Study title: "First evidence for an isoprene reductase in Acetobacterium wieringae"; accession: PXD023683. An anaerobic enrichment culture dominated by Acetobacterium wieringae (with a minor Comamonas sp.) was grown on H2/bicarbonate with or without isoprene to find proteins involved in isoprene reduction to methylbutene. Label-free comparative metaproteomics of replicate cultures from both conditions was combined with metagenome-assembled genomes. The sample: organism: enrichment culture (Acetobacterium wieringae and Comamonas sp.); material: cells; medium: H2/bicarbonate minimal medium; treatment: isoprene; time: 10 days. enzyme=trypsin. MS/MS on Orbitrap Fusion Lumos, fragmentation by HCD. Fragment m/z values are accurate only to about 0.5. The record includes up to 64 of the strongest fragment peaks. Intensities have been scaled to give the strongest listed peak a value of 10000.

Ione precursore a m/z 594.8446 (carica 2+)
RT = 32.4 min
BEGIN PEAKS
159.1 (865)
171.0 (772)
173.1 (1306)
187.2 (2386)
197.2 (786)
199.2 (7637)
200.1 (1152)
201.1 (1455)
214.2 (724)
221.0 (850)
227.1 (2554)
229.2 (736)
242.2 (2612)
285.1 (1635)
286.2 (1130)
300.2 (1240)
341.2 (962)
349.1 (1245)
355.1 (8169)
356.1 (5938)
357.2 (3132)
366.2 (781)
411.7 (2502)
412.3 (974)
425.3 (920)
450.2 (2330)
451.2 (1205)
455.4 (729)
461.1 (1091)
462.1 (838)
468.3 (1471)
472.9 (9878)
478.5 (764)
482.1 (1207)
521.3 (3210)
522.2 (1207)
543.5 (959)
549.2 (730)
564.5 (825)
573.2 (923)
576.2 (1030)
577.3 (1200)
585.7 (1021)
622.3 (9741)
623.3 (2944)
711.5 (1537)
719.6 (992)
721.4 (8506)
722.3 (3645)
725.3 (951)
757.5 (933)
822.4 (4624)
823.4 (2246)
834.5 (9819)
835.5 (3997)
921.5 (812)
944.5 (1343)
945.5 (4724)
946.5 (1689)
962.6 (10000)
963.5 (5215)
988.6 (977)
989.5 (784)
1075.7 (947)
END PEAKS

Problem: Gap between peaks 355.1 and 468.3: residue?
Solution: The peaks are 113.2 apart, matching leucine or isoleucine (L/I) with residue mass 113.1.

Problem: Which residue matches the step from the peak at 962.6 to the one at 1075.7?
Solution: A residue mass of 113.1, that of leucine or isoleucine (L/I), matches the observed gap of 113.1.

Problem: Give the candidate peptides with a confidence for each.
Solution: LIQLVTATSDK, probability 99%

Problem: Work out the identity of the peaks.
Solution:
m/z 349.1: y3
m/z 450.2: y4
m/z 521.3: y5
m/z 622.3: y6
m/z 721.4: y7
m/z 834.5: y8
m/z 962.6: y9
m/z 482.1: y9 2+
m/z 1075.7: y10
m/z 227.1: b2
m/z 355.1: b3
m/z 468.3: b4
m/z 944.5: y9-H2O
m/z 945.5: y9-NH3
m/z 549.2: b5-H2O
m/z 199.2: a2
m/z 711.5: a7
m/z 522.2: y5 M+1
m/z 623.3: y6 M+1
m/z 722.3: y7 M+1
m/z 835.5: y8 M+1
m/z 946.5: y9-NH3 M+1
m/z 963.5: y9 M+1

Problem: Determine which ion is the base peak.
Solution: At m/z 962.6: y9, corresponding to the last 9 residues (QLVTATSDK), charge 1+.

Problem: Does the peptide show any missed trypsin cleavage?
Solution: None were missed.

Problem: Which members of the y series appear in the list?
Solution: y3, y4, y5, y6, y7, y8, y9 and y10.